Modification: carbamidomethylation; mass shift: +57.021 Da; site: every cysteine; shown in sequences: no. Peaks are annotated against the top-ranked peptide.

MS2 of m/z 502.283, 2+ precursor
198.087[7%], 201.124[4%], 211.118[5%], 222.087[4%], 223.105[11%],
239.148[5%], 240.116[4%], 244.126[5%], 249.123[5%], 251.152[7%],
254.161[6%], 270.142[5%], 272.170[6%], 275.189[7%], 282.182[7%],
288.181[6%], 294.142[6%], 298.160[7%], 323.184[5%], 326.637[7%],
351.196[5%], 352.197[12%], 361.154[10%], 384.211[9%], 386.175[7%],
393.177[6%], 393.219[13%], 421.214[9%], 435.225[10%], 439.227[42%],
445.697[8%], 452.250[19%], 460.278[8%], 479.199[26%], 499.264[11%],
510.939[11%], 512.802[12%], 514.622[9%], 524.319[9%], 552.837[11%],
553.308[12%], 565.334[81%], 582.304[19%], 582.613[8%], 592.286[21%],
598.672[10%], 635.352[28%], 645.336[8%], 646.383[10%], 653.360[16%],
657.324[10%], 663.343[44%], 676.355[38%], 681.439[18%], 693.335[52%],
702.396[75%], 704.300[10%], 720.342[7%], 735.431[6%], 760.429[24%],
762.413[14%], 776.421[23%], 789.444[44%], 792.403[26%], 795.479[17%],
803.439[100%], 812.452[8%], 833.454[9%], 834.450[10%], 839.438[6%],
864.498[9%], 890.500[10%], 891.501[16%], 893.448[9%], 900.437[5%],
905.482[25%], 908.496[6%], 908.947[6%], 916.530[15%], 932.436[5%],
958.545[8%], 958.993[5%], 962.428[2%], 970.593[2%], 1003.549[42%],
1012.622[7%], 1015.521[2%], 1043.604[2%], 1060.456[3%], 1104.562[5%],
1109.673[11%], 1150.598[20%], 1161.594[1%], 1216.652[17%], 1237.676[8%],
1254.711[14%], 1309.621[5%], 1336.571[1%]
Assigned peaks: 803.44: y7, 565.33: y5, 702.40: y6, 439.23: b4, 635.35: b6-H2O, 452.25: y4, 653.36: b6, 916.53: y8, 393.22: y7-H2O 2+, 352.20: LTH internal, 499.26: HLTF internal, 435.23: y4-NH3, 421.21: b4-H2O, 839.44: b8-H2O, 201.12: b2
Likeliest peptide: SLTHLTFGK
Certainty: 99%
Theoretical neutral mass: 1002.5498 Da
Matched intensity: 32%
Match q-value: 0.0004
Precursor neutral mass: 1002.551 Da
Cleavage: one end was not made by the enzyme
Residues the ladder does not order: F7-K9

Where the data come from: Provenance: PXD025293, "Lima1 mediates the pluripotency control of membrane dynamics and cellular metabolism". The biological material was derived from Mus musculus. Sample details: treatment: proximity-dependent biotinylation of Lima1 interactors; extract: anti-biotin antibody enrichment of biotinylated peptides. For digestion, trypsin was used. Spectra from timsTOF Pro. Fragment m/z values are singly charged equivalents where a charge could be assigned, and as recorded otherwise.